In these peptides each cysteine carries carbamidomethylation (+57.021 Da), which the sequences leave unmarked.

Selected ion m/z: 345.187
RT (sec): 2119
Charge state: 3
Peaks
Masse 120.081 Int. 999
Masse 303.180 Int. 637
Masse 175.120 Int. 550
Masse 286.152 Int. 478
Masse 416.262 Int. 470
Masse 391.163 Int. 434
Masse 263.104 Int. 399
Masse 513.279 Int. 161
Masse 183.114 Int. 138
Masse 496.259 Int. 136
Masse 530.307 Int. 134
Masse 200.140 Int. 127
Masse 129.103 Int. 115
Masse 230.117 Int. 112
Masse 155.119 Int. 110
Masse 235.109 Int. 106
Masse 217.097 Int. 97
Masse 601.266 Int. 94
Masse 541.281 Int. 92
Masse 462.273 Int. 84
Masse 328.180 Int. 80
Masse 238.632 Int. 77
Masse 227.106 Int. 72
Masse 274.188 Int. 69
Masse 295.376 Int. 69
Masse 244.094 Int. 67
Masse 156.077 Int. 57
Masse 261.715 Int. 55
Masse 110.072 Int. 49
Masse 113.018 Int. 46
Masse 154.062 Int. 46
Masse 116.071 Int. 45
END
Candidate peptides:
1) FDQLNIQR (confident)
Elemental formula: C45H72N14O14 | Calculated mass: 1032.5352 Da | Share of listed intensity explained: 73% | Cleavages seen: 6 of 7 | Protein: Inositol polyphosphate 5-phosphatase OCRL (OCRL, Q01968) | Protein's organism: Homo sapiens | Observed mass: 1032.539 Da
Annotated peaks: 120.081 is immonium F, 175.120 is y1, 235.109 is a2, 244.094 is DQ internal, 263.104 is b2, 286.152 is y2-17, 303.180 is y2, 391.163 is b3, 416.262 is y3, 513.279 is y4-17, 530.307 is y4, 601.266 is b5-17

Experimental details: Source species: Homo sapiens. Proteins were proteolysed with trypsin. Fragmentation was done with HCD.